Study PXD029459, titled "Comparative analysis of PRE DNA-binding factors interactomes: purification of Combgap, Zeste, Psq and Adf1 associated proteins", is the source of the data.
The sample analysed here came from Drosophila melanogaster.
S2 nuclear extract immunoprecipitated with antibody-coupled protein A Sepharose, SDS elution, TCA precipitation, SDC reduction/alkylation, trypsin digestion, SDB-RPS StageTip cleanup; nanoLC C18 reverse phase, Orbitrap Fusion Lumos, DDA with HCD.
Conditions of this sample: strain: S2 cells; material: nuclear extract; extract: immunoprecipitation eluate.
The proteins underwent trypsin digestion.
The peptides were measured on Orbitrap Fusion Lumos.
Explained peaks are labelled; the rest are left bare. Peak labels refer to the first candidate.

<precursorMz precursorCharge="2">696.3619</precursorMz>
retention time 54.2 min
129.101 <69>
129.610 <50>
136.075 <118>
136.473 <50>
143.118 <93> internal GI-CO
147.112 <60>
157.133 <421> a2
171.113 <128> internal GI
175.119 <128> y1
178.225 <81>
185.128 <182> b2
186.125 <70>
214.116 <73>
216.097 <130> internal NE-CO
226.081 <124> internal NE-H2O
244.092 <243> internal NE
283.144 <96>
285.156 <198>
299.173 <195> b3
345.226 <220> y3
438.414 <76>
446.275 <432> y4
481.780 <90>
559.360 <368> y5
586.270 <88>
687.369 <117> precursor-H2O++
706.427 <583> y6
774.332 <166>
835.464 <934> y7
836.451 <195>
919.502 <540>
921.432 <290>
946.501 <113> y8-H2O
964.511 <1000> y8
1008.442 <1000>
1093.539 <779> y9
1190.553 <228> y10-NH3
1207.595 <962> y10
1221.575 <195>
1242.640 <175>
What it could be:
- ALNEEEFITGIR | 99%
Theoretical neutral mass: 1390.7092 Da | Precursor error: +0.0 ppm | Explained intensity: 67% | Backbone bonds with an ion: 9 of 11 | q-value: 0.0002 | Residues whose order the peaks leave open: A1-L2, G10-I11